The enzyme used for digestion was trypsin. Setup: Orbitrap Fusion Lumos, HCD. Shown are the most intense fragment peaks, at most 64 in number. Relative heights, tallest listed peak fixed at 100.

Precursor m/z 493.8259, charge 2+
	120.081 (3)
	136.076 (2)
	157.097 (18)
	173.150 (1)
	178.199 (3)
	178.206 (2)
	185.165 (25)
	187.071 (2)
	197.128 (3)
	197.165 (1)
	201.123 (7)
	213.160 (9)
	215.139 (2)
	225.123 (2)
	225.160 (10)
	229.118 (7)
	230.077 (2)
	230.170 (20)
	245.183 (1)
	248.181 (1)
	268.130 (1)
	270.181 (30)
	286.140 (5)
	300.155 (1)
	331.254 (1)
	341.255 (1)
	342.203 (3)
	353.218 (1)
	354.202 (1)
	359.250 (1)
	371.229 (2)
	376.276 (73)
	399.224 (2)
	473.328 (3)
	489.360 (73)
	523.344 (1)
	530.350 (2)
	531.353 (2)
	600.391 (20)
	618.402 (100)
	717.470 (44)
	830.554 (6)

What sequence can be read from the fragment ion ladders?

The 2+ precursor at m/z 493.8259 corresponds to a neutral mass of 985.637 Da.

Here is the y series, read from the C-terminus and starting from water plus a proton (19.018):
y1 376.276: +357.258 = K(+229.16)
y2 489.360: +113.084 = L/I
y3 618.402: +129.042 = E
y4 717.470: +99.068 = V
y5 830.554: +113.084 = L/I
Subtracting the last y ion from MH+: 156.09 = a gap, perhaps R, or G + V

b series, N-terminal end first, starting from the mass of a proton (1.007):
b 157.097: +156.090 = a gap, perhaps R, or G + V
b 270.181: +113.084 = L/I

Combined: [gap 156.090]LVELK[TMT6plex]. These steps give only the mass of each gap. L = Leu or Ile.

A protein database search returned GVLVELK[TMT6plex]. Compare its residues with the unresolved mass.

GV weighs 156.090, for the gap of 156.090.
Peptide mass: 985.637 Da (calculated).

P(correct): 98%
Fragment annotation: b2 at 157.097 | internal VL-28 at 185.165 | internal VE-28 at 201.123 | internal VL at 213.160 | internal VE at 229.118 | cleaved tag at 230.170 | b3 at 270.181 | internal LVE at 342.203 | y1-17 at 359.250 | y1 at 376.276 | y2 at 489.360 | y3-18 at 600.391 | y3 at 618.402 | y4 at 717.470 | y5 at 830.554